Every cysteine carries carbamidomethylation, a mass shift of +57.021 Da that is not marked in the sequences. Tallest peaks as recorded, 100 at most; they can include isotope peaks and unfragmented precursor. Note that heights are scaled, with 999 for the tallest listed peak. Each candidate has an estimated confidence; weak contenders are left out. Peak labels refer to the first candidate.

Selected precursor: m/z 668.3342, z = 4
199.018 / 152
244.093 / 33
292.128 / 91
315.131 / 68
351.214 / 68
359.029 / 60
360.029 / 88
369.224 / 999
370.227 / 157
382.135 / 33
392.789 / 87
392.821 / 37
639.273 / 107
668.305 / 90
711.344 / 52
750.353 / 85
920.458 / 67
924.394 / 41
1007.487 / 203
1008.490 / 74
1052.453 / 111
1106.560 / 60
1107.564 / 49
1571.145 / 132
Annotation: y3 +PPR (369.224) | y6 +HED (750.353) | y8 +GL (920.458) | y9 +S (1007.487) | y10 +V (1106.560) | b2 +YQ (292.128) | y3-H2O (351.214) | internal-GAD (244.093) | internal-GADA (315.131) | internal-HED (382.135) | y3 isotope (370.227) | y9 isotope (1008.490) | y10 isotope (1107.564)
Matches:
1) YQKPIIQSEYGADAVSGLHEDPPR: good
Modifications: none; Calculated mass: 2669.3085 Da; Precursor error: -0.3 ppm; Matched intensity: 67%; Cleavages seen: 6 of 23; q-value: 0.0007; Residues whose order the peaks leave open: Y1-Q2, K3-A14, G17-L18, H19-D21, P22-R24

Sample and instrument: The material is from Rattus norvegicus. Experimental condition: method: nanoLC-MS/MS, data-dependent acquisition, label-free. Protease: trypsin.